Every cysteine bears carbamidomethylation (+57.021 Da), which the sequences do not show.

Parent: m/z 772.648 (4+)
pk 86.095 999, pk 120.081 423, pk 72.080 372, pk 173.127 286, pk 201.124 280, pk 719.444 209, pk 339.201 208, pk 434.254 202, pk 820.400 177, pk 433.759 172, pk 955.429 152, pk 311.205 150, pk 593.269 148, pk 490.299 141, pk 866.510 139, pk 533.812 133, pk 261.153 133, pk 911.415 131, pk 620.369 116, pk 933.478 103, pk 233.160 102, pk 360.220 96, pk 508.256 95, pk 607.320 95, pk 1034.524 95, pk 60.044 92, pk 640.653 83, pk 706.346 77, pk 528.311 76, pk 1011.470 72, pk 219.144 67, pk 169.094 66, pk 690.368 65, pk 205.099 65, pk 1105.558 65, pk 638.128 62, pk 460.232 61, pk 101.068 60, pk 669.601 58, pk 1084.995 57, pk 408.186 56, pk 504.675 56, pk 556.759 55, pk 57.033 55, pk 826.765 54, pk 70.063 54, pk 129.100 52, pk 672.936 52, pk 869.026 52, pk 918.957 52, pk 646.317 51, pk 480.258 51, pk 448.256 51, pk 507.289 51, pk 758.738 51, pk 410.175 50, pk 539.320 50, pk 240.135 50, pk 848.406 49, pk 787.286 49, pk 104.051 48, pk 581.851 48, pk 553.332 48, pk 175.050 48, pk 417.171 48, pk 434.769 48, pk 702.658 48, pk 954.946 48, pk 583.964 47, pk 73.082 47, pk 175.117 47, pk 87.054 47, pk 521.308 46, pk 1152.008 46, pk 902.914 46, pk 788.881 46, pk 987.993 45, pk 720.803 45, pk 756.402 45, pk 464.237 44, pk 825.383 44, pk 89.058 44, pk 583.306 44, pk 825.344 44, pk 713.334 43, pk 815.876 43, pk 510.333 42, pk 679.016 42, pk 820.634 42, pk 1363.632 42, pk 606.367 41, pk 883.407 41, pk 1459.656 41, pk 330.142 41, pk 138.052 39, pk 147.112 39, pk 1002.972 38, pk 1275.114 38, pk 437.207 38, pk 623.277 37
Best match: TVPAAVPAIVFLSGGQSEEEATLNLNAM[Oxidation]NK, almost certain
Chemical formula: C134H219N35O46S | Monoisotopic mass: 3086.5594 Da | Intensity explained: 51% | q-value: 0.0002 | Source protein: Fructose-bisphosphate aldolase (L484_013807, W9R450) | Neutral mass: 3086.563 Da | Residues the ladder does not order: T1-V2, P3-V6, P7-V10, G14-E18, N26-A27
Explained peaks: imm(S) 60.04, imm(P) 70.06, imm(V) 72.08, imm(V) iso1 73.08, imm(L/I) 86.10, imm(N) 87.05, imm(M) 104.05, imm(F) 120.08, y1-H2O 129.10, y1 147.11, internal PA 169.09, a2 173.13, b2 201.12, internal PAA 240.14, y2 261.15, internal VPAA 339.20, y3 408.19, internal PAAVPA 507.29, b6-H2O 521.31, internal PAIVF 528.31, b6 539.32, y5 593.27, y6 706.35, y7 820.40, y17-NH3²⁺ 902.91, y17²⁺ 911.42, y8 933.48, y18²⁺ 954.95, y19-NH3²⁺ 1002.97, y19²⁺ 1011.47, y9 1034.52, y20²⁺ 1085.00, y10 1105.56, y24²⁺ 1275.11, y12 1363.63

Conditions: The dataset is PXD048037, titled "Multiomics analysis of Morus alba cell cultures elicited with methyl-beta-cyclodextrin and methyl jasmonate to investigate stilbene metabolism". Sampled organism(s): Morus alba. Experimental condition: material: suspension culture cells; extract: total protein, phenol extraction, tryptic digest. The sample was digested using trypsin. Data were collected with CID fragmentation on 6550 iFunnel Q-TOF LC/MS.